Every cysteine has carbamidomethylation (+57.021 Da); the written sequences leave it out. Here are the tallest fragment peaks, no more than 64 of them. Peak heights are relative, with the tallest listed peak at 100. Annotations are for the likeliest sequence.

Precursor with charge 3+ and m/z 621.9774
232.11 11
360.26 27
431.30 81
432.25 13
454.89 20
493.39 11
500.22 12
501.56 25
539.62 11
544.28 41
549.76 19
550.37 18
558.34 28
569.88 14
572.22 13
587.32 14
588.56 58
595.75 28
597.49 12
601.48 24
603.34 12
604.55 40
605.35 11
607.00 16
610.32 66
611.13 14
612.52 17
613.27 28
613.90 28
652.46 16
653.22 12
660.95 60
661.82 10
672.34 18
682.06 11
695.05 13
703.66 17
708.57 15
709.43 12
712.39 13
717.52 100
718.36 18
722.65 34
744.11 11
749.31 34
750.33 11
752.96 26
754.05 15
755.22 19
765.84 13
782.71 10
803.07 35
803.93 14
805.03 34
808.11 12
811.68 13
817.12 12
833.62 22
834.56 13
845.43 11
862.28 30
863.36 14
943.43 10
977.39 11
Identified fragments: 232.11 [y2], 360.26 [y3], 431.30 [y4], 544.28 [y5], 672.34 [y6], 558.34 [y10^2], 749.31 [b6], 862.28 [b7], 977.39 [b8], 660.95 [b11^2], 717.52 [b12^2], 752.96 [b13^2], 817.12 [b14^2], 603.34 [b5-H2O], 845.43 [b15^2 or b7-NH3], 432.25 [y4+i], 750.33 [b6+i], 863.36 [b7+i]
ID: LQDTYQLDTNQLAQGR
Probability correct: 0.99
PTMs: none
Calculated mass: 1862.9123 Da
Matched intensity: 38%
Bonds covered: 8 of 15

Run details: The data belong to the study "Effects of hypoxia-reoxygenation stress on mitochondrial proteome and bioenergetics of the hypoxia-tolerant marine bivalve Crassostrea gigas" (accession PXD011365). The sample was sourced from Magallana gigas. Proteins were proteolysed with trypsin. Fragments were measured at unit resolution, so match them within 0.5 m/z.